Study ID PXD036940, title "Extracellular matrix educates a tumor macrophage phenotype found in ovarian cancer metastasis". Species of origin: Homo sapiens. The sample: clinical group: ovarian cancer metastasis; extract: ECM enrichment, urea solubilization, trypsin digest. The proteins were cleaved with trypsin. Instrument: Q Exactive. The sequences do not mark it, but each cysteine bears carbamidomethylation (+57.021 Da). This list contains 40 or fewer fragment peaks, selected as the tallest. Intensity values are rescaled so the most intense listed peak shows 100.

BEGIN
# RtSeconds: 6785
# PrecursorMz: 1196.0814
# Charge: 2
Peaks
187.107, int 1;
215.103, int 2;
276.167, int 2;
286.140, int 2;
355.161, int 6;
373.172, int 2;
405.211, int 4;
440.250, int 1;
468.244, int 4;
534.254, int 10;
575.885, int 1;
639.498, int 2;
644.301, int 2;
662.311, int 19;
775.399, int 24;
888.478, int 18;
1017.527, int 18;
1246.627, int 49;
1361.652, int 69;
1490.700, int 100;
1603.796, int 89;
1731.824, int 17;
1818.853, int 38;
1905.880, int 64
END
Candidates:
* DVASLSSQLQ(+0.98)DTQELLQEETR (near certain)
Molecular formula: C98H163N27O42; Monoisotopic mass: 2390.1449 Da; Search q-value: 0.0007; Source protein: Myosin-11 (MYH11, P35749); Neutral mass: 2390.148 Da; Residues whose order the peaks leave open: D1-V2, T12-Q13, T20-R21
Peaks accounted for: 187.11 -> a(2)+, 215.10 -> b(2)+, 276.17 -> y(2)+, 286.14 -> b(3)+, 355.16 -> b(4)-H2O+, 373.17 -> b(4)+, 405.21 -> y(3)+, 468.24 -> b(5)-H2O+, 534.25 -> y(4)+, 644.30 -> y(5)-H2O+, 662.31 -> y(5)+, 775.40 -> y(6)+, 888.48 -> y(7)+, 1017.53 -> y(8)+, 1246.63 -> y(10)+, 1361.65 -> y(11)+, 1490.70 -> y(12)+, 1603.80 -> y(13)+, 1731.82 -> y(14)+, 1818.85 -> y(15)+, 1905.88 -> y(16)+